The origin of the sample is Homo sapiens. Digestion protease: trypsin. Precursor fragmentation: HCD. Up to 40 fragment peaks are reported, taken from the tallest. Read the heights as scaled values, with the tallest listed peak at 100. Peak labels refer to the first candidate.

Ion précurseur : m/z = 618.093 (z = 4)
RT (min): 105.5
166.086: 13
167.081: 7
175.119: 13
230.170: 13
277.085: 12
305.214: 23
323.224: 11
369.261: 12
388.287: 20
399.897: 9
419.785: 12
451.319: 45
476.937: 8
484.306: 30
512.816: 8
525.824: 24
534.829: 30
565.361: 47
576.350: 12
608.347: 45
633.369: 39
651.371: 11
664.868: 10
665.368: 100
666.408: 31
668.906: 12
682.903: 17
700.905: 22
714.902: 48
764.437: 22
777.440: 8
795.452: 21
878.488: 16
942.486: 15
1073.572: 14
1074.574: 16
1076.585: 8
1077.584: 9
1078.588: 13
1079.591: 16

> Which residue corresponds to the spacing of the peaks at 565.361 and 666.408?
Observed 101.047, residue mass 101.048, matched to threonine (T).

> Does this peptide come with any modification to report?
Yes, report a TMTpro tag on the N-terminus, a TMTpro tag on K1, oxidation on M5, oxidation on M9 and a TMTpro tag on K13.

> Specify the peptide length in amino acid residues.
Residue count: 13.

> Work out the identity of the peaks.
| m/z | ion |
|---|---|
| 277.085 | internal M[Oxidation]E |
| 305.214 | intact tag |
| 369.261 | b1(2+) |
| 419.785 | b2(2+) |
| 451.319 | y1 |
| 484.306 | b3(2+) |
| 525.824 | b4-18(2+) |
| 534.829 | b4(2+) |
| 565.361 | y2 |
| 608.347 | b5(2+) |
| 665.368 | b6(2+) |
| 666.408 | y3 |
| 714.902 | b7(2+) |
| 764.437 | b8(2+) |
| 777.440 | y4-18 |
| 795.452 | y4 |
| 878.488 | y5-64 |
| 942.486 | y5 |

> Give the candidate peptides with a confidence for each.
[TMTpro]-K[TMTpro]TETM[Oxidation]NVVM[Oxidation]ETNK[TMTpro] (secure)

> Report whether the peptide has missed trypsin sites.
Uncut after K1; total 1.

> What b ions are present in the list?
b1, b2, b3, b4, b5, b6, b7 and b8.